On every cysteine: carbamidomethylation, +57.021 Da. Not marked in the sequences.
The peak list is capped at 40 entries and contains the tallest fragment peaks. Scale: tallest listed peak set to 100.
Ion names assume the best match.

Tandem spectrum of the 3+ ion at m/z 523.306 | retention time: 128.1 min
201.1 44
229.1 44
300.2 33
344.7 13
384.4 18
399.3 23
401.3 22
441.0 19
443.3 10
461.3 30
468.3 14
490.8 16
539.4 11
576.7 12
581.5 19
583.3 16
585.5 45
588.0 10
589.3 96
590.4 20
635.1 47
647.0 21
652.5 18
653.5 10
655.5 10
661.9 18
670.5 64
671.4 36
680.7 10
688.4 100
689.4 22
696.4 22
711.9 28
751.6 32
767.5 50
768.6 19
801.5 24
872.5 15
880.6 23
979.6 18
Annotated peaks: 201.1 (a2) | 229.1 (b2) | 300.2 (b3) | 344.7 (y6++) | 384.4 (b8++) | 399.3 (b4) | 401.3 (y7++) | 441.0 (b9++) | 461.3 (y4) | 490.8 (b10++) | 583.3 (b6) | 585.5 (y11++) | 589.3 (y5) | 590.4 (y5 iso1) | 635.1 (y12++) | 647.0 (b13++) | 670.5 (y13++) | 688.4 (y6) | 689.4 (y6 iso1) | 696.4 (b7) | 711.9 (b14++) | 767.5 (b8) | 768.6 (b8 iso1) | 801.5 (y7) | 872.5 (y8) | 880.6 (b9) | 979.6 (b10)
Proposed peptides:
  DLAVLALAIVKQGEQ - almost certain, 99%
Modifications: none
Bonds covered: 11 of 14
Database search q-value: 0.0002
Neutral mass: 1566.896 Da

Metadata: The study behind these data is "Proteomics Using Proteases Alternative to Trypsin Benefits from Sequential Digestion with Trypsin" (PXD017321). The sample material stems from Schizosaccharomyces pombe OY26. Sample details: strain: oy26; material: whole cell lysate; extract: in-gel digest with AspN. Protease used: Asp-N. Spectra from LTQ Orbitrap Elite, fragmentation method CID. Fragments were measured at unit resolution, so match them within 0.5 m/z.